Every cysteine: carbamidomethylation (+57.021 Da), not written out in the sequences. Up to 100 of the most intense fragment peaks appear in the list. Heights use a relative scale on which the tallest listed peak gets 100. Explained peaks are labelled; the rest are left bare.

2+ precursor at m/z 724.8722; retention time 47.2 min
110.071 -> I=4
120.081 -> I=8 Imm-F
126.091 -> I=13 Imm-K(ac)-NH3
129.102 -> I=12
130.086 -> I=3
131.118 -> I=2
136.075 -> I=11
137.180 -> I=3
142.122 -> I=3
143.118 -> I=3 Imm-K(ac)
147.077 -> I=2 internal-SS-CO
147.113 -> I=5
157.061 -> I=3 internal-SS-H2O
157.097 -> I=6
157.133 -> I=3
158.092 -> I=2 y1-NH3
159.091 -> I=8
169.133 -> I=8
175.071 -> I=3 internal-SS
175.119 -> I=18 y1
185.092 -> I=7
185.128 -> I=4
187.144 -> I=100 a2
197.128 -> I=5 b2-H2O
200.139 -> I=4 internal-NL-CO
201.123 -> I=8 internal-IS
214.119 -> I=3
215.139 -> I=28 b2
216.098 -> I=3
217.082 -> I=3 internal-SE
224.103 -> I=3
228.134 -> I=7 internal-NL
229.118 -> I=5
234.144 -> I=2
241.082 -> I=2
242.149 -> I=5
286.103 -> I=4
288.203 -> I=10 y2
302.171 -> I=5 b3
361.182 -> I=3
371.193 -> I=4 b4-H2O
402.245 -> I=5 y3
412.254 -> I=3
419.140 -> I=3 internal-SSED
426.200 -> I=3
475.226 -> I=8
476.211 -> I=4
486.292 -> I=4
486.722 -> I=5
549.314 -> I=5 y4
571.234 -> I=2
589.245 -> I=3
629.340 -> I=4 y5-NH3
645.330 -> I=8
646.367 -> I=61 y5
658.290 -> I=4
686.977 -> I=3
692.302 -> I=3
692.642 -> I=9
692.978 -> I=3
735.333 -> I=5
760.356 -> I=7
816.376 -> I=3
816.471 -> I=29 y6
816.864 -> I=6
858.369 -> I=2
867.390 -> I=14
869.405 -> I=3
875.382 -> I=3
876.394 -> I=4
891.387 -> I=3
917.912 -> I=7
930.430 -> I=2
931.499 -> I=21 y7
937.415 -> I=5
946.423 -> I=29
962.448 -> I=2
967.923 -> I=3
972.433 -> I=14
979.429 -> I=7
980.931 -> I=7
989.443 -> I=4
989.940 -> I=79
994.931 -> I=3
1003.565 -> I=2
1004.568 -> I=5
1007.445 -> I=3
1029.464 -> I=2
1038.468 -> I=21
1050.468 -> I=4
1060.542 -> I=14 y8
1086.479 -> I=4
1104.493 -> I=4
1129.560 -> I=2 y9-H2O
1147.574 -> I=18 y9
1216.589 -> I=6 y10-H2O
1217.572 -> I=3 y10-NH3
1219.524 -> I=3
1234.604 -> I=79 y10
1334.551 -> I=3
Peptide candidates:
* TISSEDK[+42.0106]PFNLR: 90%
Mods: acetylation on K7
Precursor error: -0.6 ppm
Bond coverage: 10 of 11
Measured neutral mass: 1447.730 Da

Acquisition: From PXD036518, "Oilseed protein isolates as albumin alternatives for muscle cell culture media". Sample conditions: organism: Glycine max; material: soybean protein isolate; extract: alkaline extraction, acid precipitation, soluble at pH 7.2, ultrafiltration 3 kDa. The digest was prepared with trypsin. Instrument = Orbitrap Exploris 480; fragmentation = HCD.